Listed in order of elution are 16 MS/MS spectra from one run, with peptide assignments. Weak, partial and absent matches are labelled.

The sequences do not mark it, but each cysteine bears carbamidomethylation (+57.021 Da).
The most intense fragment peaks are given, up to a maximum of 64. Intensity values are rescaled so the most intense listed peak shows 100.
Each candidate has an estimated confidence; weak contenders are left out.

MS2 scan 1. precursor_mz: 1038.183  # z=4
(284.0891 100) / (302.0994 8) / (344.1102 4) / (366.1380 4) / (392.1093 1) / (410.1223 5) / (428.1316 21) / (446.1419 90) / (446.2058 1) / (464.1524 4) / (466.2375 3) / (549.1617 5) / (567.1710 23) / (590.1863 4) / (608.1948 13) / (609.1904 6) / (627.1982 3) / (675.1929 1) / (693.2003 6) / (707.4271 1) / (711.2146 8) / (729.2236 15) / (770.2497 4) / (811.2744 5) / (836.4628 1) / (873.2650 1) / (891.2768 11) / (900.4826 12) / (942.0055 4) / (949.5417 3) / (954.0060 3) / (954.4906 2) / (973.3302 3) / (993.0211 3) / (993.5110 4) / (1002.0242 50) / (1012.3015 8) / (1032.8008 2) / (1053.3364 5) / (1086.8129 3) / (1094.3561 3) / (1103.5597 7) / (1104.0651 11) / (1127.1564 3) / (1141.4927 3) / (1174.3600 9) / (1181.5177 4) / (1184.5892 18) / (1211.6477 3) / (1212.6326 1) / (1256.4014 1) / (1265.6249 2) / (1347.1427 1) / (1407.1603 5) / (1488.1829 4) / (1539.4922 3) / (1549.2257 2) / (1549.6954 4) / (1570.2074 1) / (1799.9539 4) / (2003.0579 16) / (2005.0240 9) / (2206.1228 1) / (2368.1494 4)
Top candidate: unknown

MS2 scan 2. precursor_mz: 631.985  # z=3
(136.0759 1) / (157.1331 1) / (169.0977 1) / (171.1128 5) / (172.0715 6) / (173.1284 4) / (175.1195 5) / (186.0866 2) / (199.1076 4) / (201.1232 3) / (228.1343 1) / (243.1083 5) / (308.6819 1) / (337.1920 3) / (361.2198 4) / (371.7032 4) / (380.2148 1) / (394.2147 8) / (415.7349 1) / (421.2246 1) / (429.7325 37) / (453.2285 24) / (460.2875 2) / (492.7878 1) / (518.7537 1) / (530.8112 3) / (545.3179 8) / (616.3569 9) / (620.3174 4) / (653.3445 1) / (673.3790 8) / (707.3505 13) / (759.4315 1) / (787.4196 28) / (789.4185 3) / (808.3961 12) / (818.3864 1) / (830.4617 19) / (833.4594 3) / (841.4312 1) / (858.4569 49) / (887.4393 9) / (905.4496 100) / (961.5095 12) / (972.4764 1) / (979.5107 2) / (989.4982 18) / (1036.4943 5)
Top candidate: no confident match

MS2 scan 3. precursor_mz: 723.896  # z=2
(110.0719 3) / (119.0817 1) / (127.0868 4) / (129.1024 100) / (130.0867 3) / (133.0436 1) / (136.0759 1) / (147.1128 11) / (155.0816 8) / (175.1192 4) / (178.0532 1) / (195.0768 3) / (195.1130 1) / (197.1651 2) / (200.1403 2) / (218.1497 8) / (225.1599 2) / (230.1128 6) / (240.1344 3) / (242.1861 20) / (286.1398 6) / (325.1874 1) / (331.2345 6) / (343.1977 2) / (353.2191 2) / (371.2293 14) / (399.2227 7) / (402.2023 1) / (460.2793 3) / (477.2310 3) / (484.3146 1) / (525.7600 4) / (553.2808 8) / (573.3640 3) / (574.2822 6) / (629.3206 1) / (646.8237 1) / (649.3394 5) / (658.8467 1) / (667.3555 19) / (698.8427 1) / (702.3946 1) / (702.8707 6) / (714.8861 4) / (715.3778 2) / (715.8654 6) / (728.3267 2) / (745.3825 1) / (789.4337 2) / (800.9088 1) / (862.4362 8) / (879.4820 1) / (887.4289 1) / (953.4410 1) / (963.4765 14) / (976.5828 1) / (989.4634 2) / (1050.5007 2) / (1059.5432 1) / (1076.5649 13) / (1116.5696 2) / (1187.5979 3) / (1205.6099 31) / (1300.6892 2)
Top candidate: KIEIQTNSGSIEK (55%)
Peak annotations:
(110.0719 3) = n/a / (119.0817 1) = n/a / (127.0868 4) = n/a / (129.1024 100) = y1-H2O / (130.0867 3) = y1-NH3 / (133.0436 1) = n/a / (136.0759 1) = n/a / (147.1128 11) = y1 / (155.0816 8) = n/a / (175.1192 4) = n/a / (178.0532 1) = n/a / (195.0768 3) = n/a / (195.1130 1) = n/a / (197.1651 2) = n/a / (200.1403 2) = n/a / (218.1497 8) = n/a / (225.1599 2) = b2-NH3 / (230.1128 6) = n/a / (240.1344 3) = n/a / (242.1861 20) = b2 / (286.1398 6) = n/a / (325.1874 1) = IQT-H2O internal / (331.2345 6) = n/a / (343.1977 2) = IQT internal / (353.2191 2) = b3-H2O / (371.2293 14) = b3 / (399.2227 7) = n/a / (402.2023 1) = n/a / (460.2793 3) = n/a / (477.2310 3) = n/a / (484.3146 1) = b4 / (525.7600 4) = n/a / (553.2808 8) = n/a / (573.3640 3) = n/a / (574.2822 6) = n/a / (629.3206 1) = n/a / (646.8237 1) = n/a / (649.3394 5) = n/a / (658.8467 1) = n/a / (667.3555 19) = n/a / (698.8427 1) = n/a / (702.3946 1) = n/a / (702.8707 6) = n/a / (714.8861 4) = precursor-H2O^2 / (715.3778 2) = precursor-NH3^2 / (715.8654 6) = n/a / (728.3267 2) = n/a / (745.3825 1) = n/a / (789.4337 2) = n/a / (800.9088 1) = n/a / (862.4362 8) = n/a / (879.4820 1) = n/a / (887.4289 1) = n/a / (953.4410 1) = n/a / (963.4765 14) = y9 / (976.5828 1) = n/a / (989.4634 2) = n/a / (1050.5007 2) = n/a / (1059.5432 1) = y10-NH3 / (1076.5649 13) = y10 / (1116.5696 2) = n/a / (1187.5979 3) = y11-H2O / (1205.6099 31) = y11 / (1300.6892 2) = b12

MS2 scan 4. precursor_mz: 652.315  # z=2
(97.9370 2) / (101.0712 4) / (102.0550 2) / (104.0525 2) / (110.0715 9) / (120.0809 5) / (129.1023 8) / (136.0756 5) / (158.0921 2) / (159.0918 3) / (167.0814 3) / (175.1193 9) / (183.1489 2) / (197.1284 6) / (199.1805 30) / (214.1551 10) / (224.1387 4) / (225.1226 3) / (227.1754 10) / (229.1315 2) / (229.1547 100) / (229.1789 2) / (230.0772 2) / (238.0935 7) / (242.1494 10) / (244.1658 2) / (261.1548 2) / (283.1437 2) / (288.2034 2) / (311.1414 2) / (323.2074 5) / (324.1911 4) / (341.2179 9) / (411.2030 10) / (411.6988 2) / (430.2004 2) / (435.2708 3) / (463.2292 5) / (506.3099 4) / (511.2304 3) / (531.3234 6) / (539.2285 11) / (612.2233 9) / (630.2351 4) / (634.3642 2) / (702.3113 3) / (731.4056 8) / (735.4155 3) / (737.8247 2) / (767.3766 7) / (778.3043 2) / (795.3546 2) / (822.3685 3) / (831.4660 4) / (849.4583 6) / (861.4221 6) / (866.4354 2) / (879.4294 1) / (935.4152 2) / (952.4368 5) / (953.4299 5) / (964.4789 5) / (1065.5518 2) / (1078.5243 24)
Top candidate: not identified
Several fragments fit a peptide of similar m/z: LINDNTQAFLR [z=2] - 175.12 (y1), 227.18 (b2), 288.20 (y2), 341.22 (b3), 435.27 (y3), 506.31 (y4), 634.36 (y5), 735.42 (y6), 849.46 (y7), 964.48 (y8), 1078.52 (y9)

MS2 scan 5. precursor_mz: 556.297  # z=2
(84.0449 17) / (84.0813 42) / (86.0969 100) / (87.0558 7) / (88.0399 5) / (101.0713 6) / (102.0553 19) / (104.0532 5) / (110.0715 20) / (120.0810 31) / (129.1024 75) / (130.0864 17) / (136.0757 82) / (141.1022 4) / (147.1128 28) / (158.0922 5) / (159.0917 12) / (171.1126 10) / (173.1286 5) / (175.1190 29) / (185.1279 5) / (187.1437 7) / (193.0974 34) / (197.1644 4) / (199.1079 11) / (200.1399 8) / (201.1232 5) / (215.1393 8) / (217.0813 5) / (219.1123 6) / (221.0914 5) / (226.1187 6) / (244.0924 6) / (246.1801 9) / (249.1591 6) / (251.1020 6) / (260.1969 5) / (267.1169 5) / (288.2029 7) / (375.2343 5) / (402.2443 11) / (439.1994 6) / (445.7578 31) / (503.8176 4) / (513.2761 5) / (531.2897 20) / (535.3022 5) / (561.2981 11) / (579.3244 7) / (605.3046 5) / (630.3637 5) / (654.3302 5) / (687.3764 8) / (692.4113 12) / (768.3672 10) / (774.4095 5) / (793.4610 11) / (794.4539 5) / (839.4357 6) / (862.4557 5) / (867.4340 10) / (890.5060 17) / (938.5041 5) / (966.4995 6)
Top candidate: no confident match

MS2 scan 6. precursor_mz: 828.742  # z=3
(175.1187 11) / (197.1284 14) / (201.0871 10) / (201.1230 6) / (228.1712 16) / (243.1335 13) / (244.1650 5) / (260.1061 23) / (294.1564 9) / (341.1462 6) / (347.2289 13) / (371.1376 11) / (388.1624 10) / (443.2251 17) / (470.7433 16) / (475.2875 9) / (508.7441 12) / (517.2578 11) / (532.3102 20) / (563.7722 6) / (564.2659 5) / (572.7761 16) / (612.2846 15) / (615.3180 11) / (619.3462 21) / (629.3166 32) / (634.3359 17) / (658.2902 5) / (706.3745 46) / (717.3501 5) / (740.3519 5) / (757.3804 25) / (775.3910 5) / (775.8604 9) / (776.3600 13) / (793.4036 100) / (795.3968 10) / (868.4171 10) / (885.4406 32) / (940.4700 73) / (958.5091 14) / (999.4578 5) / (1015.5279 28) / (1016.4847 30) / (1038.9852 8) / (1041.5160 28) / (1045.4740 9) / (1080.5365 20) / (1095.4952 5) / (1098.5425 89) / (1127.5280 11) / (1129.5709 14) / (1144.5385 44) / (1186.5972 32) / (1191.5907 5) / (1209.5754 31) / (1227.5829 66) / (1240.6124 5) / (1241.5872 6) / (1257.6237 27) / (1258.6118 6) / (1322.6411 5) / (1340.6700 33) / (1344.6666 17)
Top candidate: unknown

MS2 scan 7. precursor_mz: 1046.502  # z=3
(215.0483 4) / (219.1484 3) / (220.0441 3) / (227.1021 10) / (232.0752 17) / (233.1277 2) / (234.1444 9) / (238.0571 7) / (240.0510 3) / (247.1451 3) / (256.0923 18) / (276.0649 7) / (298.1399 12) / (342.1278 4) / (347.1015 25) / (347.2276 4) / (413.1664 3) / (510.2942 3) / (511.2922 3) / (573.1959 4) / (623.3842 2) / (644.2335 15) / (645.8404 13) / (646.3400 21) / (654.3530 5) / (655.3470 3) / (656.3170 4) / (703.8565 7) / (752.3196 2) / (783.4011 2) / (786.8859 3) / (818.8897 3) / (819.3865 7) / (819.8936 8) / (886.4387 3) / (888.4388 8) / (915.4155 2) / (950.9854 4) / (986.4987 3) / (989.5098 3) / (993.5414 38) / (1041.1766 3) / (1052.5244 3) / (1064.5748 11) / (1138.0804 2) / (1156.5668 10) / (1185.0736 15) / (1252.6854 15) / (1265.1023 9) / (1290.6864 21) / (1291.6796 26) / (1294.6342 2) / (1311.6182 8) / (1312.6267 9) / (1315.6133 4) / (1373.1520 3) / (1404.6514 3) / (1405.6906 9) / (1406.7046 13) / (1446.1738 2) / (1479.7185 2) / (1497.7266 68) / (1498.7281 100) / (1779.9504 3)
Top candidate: VFFNTCGPNEAMVVSGCFHARPALVSGGR (90%)
Theoretical neutral mass: 3136.4793 Da | Backbone bonds with an ion: 7 of 28 | Species: Nematostella vectensis
Peak annotations:
(215.0483 4) = n/a / (219.1484 3) = a2 / (220.0441 3) = n/a / (227.1021 10) = n/a / (232.0752 17) = n/a / (233.1277 2) = n/a / (234.1444 9) = n/a / (238.0571 7) = n/a / (240.0510 3) = n/a / (247.1451 3) = b2 / (256.0923 18) = n/a / (276.0649 7) = n/a / (298.1399 12) = n/a / (342.1278 4) = n/a / (347.1015 25) = n/a / (347.2276 4) = n/a / (413.1664 3) = n/a / (510.2942 3) = n/a / (511.2922 3) = n/a / (573.1959 4) = n/a / (623.3842 2) = n/a / (644.2335 15) = n/a / (645.8404 13) = n/a / (646.3400 21) = n/a / (654.3530 5) = n/a / (655.3470 3) = n/a / (656.3170 4) = n/a / (703.8565 7) = n/a / (752.3196 2) = b6-NH3 / (783.4011 2) = n/a / (786.8859 3) = n/a / (818.8897 3) = n/a / (819.3865 7) = n/a / (819.8936 8) = n/a / (886.4387 3) = n/a / (888.4388 8) = n/a / (915.4155 2) = n/a / (950.9854 4) = y18^2 / (986.4987 3) = y19^2 / (989.5098 3) = n/a / (993.5414 38) = n/a / (1041.1766 3) = n/a / (1052.5244 3) = n/a / (1064.5748 11) = n/a / (1138.0804 2) = n/a / (1156.5668 10) = y22^2 / (1185.0736 15) = y23^2 / (1252.6854 15) = n/a / (1265.1023 9) = y24^2 / (1290.6864 21) = n/a / (1291.6796 26) = n/a / (1294.6342 2) = n/a / (1311.6182 8) = n/a / (1312.6267 9) = n/a / (1315.6133 4) = y25^2 / (1373.1520 3) = b25-NH3^2 / (1404.6514 3) = n/a / (1405.6906 9) = n/a / (1406.7046 13) = n/a / (1446.1738 2) = y27^2 / (1479.7185 2) = n/a / (1497.7266 68) = n/a / (1498.7281 100) = n/a / (1779.9504 3) = n/a

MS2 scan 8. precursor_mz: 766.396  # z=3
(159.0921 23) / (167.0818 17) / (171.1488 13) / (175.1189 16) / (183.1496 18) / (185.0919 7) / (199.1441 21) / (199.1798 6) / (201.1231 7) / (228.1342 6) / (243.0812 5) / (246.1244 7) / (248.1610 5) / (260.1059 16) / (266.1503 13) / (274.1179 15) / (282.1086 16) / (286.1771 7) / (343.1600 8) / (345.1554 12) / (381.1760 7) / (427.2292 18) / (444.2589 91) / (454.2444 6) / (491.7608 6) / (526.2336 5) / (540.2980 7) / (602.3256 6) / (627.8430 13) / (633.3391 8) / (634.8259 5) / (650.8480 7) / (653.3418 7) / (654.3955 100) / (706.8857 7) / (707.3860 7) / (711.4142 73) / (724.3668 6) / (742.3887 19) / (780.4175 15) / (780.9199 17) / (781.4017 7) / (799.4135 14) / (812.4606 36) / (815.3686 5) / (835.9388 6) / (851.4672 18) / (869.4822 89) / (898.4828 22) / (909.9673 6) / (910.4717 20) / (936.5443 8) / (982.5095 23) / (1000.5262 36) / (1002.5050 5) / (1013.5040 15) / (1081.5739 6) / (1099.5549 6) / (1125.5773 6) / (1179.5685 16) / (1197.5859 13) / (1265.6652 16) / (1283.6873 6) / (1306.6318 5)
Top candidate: not identified

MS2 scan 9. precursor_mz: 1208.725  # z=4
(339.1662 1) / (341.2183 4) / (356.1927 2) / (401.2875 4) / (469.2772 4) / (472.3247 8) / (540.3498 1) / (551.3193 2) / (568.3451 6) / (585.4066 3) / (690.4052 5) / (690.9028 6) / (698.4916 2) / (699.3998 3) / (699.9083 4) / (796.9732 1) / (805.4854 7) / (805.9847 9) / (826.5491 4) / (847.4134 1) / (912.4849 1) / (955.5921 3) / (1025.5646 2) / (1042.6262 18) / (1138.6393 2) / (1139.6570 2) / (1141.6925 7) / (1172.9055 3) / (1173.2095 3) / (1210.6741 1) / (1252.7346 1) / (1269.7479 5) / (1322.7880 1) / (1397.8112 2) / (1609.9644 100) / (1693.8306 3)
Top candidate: none found

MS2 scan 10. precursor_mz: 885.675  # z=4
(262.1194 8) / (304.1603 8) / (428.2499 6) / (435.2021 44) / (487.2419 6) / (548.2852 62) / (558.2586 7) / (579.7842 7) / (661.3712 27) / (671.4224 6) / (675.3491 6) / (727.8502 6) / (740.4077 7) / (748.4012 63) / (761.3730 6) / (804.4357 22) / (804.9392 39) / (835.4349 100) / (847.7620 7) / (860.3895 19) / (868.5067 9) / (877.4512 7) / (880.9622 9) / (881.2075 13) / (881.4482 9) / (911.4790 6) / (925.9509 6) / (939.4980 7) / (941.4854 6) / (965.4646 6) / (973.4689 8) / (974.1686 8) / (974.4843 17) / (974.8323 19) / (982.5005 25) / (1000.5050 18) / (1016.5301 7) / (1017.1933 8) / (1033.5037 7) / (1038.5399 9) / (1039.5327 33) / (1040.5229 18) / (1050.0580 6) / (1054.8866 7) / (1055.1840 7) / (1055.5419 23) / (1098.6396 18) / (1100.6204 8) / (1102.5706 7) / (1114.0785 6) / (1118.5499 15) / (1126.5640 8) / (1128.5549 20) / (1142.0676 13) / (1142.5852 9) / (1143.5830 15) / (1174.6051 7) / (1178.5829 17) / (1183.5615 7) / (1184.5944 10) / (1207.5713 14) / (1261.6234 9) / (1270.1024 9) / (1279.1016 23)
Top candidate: not identified

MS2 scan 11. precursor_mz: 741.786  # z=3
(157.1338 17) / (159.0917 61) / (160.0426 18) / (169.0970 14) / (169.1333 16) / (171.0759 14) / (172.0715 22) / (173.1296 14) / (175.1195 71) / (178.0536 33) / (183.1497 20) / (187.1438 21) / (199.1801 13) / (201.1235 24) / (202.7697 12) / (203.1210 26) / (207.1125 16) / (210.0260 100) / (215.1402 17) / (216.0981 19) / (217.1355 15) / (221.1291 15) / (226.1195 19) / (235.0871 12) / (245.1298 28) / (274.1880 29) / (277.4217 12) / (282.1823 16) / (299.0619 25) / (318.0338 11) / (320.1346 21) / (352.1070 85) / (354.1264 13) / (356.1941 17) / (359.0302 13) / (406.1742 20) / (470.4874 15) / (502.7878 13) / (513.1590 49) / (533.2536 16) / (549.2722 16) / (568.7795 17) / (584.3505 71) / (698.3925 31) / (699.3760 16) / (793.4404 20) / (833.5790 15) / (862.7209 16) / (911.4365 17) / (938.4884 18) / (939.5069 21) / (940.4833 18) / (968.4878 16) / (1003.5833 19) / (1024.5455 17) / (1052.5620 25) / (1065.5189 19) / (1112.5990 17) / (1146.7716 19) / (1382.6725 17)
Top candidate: unidentified

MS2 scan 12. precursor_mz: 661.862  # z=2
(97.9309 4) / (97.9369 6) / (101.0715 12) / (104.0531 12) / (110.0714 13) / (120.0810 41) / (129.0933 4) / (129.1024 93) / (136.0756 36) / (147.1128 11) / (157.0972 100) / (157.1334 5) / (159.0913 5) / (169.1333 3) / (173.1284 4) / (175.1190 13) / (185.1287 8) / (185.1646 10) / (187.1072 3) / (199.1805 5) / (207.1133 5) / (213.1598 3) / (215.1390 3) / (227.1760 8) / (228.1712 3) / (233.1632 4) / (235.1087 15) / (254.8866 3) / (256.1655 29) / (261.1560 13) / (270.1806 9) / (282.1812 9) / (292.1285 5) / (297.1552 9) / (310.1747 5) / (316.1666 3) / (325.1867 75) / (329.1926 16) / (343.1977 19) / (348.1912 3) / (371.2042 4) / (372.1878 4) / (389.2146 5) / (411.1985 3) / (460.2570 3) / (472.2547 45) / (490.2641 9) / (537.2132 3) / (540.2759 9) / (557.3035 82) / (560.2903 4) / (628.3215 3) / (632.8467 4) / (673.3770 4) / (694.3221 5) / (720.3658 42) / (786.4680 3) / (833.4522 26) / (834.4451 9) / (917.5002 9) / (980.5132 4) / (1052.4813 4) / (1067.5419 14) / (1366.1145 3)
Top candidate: unassigned

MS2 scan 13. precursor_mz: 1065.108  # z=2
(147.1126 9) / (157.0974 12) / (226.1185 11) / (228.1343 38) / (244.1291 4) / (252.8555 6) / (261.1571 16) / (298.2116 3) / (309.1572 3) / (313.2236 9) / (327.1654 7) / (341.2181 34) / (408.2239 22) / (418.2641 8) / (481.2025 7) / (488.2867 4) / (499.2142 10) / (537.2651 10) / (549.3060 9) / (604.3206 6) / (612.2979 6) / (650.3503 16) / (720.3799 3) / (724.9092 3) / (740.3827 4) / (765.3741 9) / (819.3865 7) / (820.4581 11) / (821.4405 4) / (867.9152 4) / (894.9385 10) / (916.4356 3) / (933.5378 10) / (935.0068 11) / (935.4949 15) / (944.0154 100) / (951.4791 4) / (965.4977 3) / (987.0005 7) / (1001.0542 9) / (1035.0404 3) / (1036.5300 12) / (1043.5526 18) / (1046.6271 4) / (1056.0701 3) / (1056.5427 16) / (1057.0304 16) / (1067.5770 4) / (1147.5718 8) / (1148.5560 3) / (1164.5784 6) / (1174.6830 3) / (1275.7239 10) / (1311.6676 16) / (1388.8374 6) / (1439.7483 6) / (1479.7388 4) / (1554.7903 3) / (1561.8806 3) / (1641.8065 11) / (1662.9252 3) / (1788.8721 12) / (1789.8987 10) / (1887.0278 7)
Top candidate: unassigned

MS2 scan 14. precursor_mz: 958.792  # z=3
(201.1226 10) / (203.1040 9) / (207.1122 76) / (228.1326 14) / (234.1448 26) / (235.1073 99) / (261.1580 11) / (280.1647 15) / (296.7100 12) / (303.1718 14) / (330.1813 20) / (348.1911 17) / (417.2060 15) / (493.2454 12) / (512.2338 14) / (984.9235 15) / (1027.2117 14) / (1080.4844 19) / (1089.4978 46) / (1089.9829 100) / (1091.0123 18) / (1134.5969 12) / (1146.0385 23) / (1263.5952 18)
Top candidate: unassigned

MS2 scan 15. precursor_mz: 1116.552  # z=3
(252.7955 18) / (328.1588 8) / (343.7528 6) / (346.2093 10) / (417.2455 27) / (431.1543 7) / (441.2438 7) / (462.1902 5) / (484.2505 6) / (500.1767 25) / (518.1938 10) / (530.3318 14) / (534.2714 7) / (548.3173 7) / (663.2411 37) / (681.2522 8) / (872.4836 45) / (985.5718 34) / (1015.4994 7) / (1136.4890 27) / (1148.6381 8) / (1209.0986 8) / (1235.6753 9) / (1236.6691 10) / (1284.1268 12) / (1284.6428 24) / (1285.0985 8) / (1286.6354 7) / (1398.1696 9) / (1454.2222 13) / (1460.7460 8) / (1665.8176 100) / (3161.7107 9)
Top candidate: none found

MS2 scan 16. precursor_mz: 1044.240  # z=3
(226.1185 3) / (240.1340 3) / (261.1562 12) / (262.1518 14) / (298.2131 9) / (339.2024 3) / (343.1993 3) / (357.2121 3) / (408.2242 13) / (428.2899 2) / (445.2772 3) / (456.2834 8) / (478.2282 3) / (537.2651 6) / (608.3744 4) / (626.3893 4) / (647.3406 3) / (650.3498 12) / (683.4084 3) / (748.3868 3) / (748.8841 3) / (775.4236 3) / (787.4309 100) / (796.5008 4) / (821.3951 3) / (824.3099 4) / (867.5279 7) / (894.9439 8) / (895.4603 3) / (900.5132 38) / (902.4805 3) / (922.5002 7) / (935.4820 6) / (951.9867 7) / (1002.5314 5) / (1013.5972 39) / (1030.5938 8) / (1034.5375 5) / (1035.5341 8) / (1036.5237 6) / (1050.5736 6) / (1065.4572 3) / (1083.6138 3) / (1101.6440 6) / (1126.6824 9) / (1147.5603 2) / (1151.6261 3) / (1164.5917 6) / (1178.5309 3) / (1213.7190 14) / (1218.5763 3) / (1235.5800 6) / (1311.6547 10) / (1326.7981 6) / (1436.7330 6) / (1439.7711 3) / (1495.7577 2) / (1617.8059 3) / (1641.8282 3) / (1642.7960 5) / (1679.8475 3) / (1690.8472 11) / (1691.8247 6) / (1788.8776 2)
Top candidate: unassigned
Several fragments fit a peptide of similar m/z: LAIFSDKFQTGLDLEFNK [z=2] - 261.16 (y2), 298.21 (b3), 408.22 (y3), 537.27 (y4), 647.34 (b6), 650.35 (y5), 922.50 (b8), 935.48 (y8), 1164.59 (y10), 1311.65 (y11), 1436.73 (b13), 1788.88 (y15)

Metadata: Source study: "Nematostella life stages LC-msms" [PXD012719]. Organism of origin: Nematostella vectensis. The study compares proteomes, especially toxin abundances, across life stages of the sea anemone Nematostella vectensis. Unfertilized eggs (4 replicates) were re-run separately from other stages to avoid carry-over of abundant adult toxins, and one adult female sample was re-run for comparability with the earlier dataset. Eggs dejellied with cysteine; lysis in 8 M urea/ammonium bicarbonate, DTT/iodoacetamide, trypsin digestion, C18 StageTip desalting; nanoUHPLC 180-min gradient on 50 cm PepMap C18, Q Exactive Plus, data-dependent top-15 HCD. The digesting enzyme was trypsin. Ion dissociation was performed by HCD.